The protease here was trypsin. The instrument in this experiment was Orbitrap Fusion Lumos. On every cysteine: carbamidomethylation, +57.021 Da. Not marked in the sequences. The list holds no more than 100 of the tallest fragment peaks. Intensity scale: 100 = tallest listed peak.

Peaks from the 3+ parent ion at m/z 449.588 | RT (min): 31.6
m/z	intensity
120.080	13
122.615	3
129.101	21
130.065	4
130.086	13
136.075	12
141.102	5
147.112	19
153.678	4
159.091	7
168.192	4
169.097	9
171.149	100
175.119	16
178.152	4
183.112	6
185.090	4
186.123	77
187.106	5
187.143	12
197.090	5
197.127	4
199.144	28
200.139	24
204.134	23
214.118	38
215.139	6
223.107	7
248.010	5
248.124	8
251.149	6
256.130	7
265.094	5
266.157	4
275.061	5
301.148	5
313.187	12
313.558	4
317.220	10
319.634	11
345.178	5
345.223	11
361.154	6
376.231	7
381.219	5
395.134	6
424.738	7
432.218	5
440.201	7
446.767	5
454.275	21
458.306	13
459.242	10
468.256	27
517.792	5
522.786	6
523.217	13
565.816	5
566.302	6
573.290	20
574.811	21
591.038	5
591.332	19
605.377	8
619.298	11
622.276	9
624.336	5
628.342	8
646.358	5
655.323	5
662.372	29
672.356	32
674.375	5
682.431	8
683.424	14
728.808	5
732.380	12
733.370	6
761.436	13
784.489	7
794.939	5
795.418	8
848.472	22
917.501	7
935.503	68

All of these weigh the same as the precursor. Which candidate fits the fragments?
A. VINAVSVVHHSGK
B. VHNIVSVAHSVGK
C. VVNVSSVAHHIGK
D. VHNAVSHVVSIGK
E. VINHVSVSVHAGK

Choice C (VVNVSSVAHHIGK). Matched b and y ions by option: 3 for A, 4 for B, 16 for C, 4 for D and 3 for E.

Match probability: 99%
Interpreted peaks: 147.112 y1, 204.134 y2, 317.220 y3, 454.275 y4, 591.332 y5, 662.372 y6, 761.436 y7, 381.219 y7++, 848.472 y8, 424.738 y8++, 935.503 y9, 468.256 y9++, 517.792 y10++, 574.811 y11++, 199.144 b2, 313.187 b3, 129.101 y1-H2O, 130.086 y1-NH3, 186.123 y2-H2O, 187.106 y2-NH3, 917.501 y9-H2O, 566.302 y11-NH3++, 171.149 a2, 214.118 int VN, 251.149 int HI, 301.148 int NVS, 345.178 int SSVA, 459.242 int AHHI